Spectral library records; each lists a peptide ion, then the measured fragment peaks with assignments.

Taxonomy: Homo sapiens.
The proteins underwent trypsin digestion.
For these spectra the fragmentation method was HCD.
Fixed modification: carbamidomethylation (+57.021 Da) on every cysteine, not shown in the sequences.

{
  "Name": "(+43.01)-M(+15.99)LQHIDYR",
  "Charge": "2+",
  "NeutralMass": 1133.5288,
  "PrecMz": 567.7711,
  "mz": [129.102, 130.087, 136.076, 147.113, 158.093, 169.134, 175.119, 191.049, 195.113, 199.144, 221.104, 223.156, 233.132, 240.135, 247.144, 249.098, 249.161, 251.150, 259.112, 261.127, 274.155, 275.139, 277.155, 292.166, 304.133, 321.156, 322.115, 325.187, 338.183, 352.180, 366.177, 370.212, 387.240, 405.250, 407.204, 407.695, 413.218, 427.234, 444.260, 453.210, 455.229, 462.272, 472.752, 477.209, 488.226, 505.756, 514.270, 522.308, 527.261, 533.277, 540.319, 546.270, 550.303, 551.286, 690.354, 700.364, 703.353, 716.339, 733.363, 813.402, 814.386, 824.438, 831.411, 944.497],
  "height": [122, 33, 117, 35, 37, 42, 139, 242, 34, 26, 29, 29, 55, 67, 206, 41, 47, 34, 104, 25, 29, 26, 55, 126, 119, 56, 41, 26, 1000, 132, 71, 41, 522, 130, 41, 40, 34, 82, 65, 160, 201, 25, 35, 51, 36, 32, 62, 32, 60, 32, 51, 25, 425, 43, 25, 54, 448, 44, 32, 29, 105, 28, 159, 120],
  "ion": ["", "", "immonium Y", "", "y1-NH3", "", "y1", "b1", "", "", "", "int. HI-CO", "", "b2-CH4SO", "", "", "", "int. HI", "", "", "", "y4-NH3(2+)", "", "", "b2", "y2-NH3", "", "", "y2", "y5(2+)", "int. HID", "", "", "", "y6-H2O(2+)", "y6-NH3(2+)", "", "", "", "y3", "", "", "y7(2+)", "", "", "", "", "", "", "", "", "", "", "", "", "", "y5", "", "b6-CH4SO", "y6-H2O", "y6-NH3", "", "y6", "y7"]
}
ID confidence: 99%

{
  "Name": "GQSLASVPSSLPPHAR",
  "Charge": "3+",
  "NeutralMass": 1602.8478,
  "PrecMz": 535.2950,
  "mz": [129.066, 129.103, 141.066, 152.035, 157.098, 159.114, 167.056, 169.061, 173.129, 175.120, 185.093, 185.129, 185.165, 186.088, 201.124, 236.104, 238.083, 240.135, 254.114, 254.151, 255.110, 256.092, 272.125, 272.161, 273.120, 289.165, 299.063, 323.173, 339.204, 340.199, 341.183, 351.166, 357.214, 358.211, 359.029, 359.193, 367.198, 368.196, 385.210, 412.265, 415.038, 422.251, 440.254, 463.253, 480.269, 481.266, 490.262, 530.803, 547.285, 560.296, 577.323, 625.335, 660.368, 690.405, 716.366, 775.395, 777.438, 857.261, 864.472, 874.462, 943.510, 944.514, 945.501, 961.524],
  "height": [74, 41, 48, 78, 36, 34, 30, 206, 94, 44, 56, 26, 93, 258, 115, 29, 46, 48, 101, 59, 149, 48, 67, 85, 118, 193, 180, 56, 30, 27, 146, 26, 63, 28, 26, 36, 66, 56, 56, 28, 63, 37, 60, 31, 174, 419, 34, 26, 102, 47, 1000, 54, 33, 64, 31, 39, 146, 159, 163, 38, 28, 32, 35, 894],
  "ion": ["", "", "", "", "int. PS-CO", "", "", "b2-NH3", "int. SL-CO", "y1", "int. PS", "int. LA", "", "b2", "int. SL", "", "", "", "int. PSS-H2O", "int. SLA-H2O", "b3-H2O", "b3-NH3", "int. PSS", "int. SLA", "b3", "y5(2+)", "", "", "", "", "", "", "", "", "", "int. SLAS", "", "b4-H2O", "int. PSSL", "", "", "", "", "", "y4", "y9(2+)", "", "y10(2+)", "", "y5-NH3", "y5", "b7-H2O", "", "y6", "", "", "y7", "", "y8", "", "y9-H2O", "y9-H2O+i", "", "y9"]
}
ID confidence: 99%

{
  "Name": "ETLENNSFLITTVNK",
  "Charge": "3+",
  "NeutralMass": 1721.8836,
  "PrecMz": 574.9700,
  "mz": [120.082, 129.103, 130.087, 140.071, 147.113, 157.134, 173.129, 185.093, 185.129, 187.145, 195.077, 199.181, 203.103, 209.092, 213.088, 215.140, 226.119, 227.177, 229.094, 233.167, 243.135, 244.094, 244.131, 261.157, 280.167, 284.161, 298.115, 298.178, 308.161, 323.100, 326.173, 357.178, 360.226, 409.146, 410.133, 416.217, 427.159, 455.214, 461.272, 482.312, 509.277, 562.322, 569.269, 657.398, 666.276, 675.405, 683.299, 721.394, 735.298, 752.322, 753.312, 754.305, 770.332, 770.470, 771.480, 788.345, 788.491, 834.480, 899.525, 901.361, 918.393, 933.480, 963.518, 964.528],
  "height": [833, 191, 44, 95, 117, 264, 46, 209, 137, 186, 44, 139, 101, 37, 137, 162, 138, 77, 99, 44, 107, 46, 118, 569, 228, 96, 100, 101, 128, 37, 121, 47, 252, 49, 34, 36, 118, 49, 328, 89, 42, 1000, 41, 123, 40, 700, 51, 91, 53, 94, 92, 43, 124, 40, 52, 83, 384, 39, 42, 34, 40, 94, 37, 86],
  "ion": ["immonium F", "y1-H2O", "y1-NH3", "", "y1", "", "", "", "", "int. TL-CO", "", "int. LI-CO", "a2", "", "b2-H2O", "int. TL", "", "int. LI", "int. NN", "", "int. LE", "int. EN", "y2-NH3", "y2", "", "", "", "", "", "", "b3-H2O", "int. LEN", "y3", "", "", "int. TTVN", "", "b4-H2O", "y4", "", "", "y5", "", "y6-H2O", "", "y6", "b6-H2O", "", "", "", "", "", "b7-H2O", "", "", "b7", "y7", "", "", "", "b8-NH3", "", "", ""]
}
ID confidence: 99%

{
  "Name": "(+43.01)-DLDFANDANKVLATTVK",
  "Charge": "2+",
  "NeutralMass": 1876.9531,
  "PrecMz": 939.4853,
  "mz": [120.080, 129.102, 130.086, 131.045, 147.113, 159.040, 201.123, 227.103, 229.118, 235.107, 246.181, 256.129, 263.102, 272.124, 301.114, 344.144, 347.228, 369.140, 370.123, 376.186, 387.150, 448.181, 448.275, 491.214, 506.221, 517.191, 519.312, 526.225, 526.335, 534.218, 605.255, 632.396, 637.358, 642.320, 672.877, 713.353, 731.464, 746.410, 755.404, 804.424, 826.440, 849.490, 859.560, 973.598, 1044.634, 1159.667, 1246.567, 1256.689, 1273.707, 1327.721, 1344.747, 1491.815],
  "height": [186, 174, 142, 56, 232, 140, 176, 48, 360, 95, 195, 60, 81, 344, 85, 386, 157, 79, 54, 58, 1000, 85, 228, 51, 63, 50, 254, 51, 58, 235, 106, 337, 62, 74, 94, 60, 202, 144, 50, 54, 83, 49, 81, 133, 136, 128, 134, 63, 221, 64, 240, 74],
  "ion": ["immonium F", "y1-H2O", "y1-NH3", "a1", "y1", "b1", "int. TV", "", "int. LD", "int. DF-CO", "y2", "", "int. DF", "b2", "int. AND", "", "y3", "b3-H2O", "", "int. LDF", "b3", "int. DFAN", "y4", "", "a4", "", "y5", "", "", "b4", "b5", "y6", "y12(2+)", "", "y13(2+)", "", "y7", "y14(2+)", "", "", "", "", "y8", "y9", "y10", "y11", "b11", "y12-NH3", "y12", "y13-NH3", "y13", "y14"]
}
ID confidence: 99%